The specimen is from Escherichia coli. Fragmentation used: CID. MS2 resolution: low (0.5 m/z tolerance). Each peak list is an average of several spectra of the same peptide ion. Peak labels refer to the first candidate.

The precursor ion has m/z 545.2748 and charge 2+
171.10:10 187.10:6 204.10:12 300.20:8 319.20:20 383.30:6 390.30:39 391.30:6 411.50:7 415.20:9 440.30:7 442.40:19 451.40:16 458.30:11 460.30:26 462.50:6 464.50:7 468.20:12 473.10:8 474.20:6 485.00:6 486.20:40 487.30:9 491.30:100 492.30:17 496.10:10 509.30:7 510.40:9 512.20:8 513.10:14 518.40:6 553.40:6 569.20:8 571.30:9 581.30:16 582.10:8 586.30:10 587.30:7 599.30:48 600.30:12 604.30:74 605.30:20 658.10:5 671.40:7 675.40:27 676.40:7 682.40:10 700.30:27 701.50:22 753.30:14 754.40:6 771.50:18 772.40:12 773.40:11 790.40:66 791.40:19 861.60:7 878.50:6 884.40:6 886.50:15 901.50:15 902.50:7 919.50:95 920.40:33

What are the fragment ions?
  204.10 y2
  319.20 y3
  390.30 y4
  491.30 y5
  604.30 y6
  675.40 y7
  790.40 y8
  919.50 y9
  460.30 y9 2+
  171.10 b2
  300.20 b3
  415.20 b4
  486.20 b5
  599.30 b6
  700.30 b7
  771.50 b8
  886.50 b9
  187.10 y2-NH3
  901.50 y9-H2O
  468.20 b5-H2O
  581.30 b6-H2O
  682.40 b7-H2O
  458.30 a5
  571.30 a6
  391.30 y4 isotope
  487.30 b5 isotope
  492.30 y5 isotope
  600.30 b6 isotope
  605.30 y6 isotope
  676.40 y7 isotope
  791.40 y8 isotope
  920.40 y9 isotope

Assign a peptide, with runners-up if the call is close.
* GIEDALTADGK (0.99)

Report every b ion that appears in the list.
b2, b3, b4, b5, b6, b7, b8 and b9.

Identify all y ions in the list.
y2, y3, y4, y5, y6, y7, y8 and y9.

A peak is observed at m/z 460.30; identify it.
m/z: 460.30 | Ion: y9 2+ | Description: the last 9 residues (EDALTADGK), charge 2+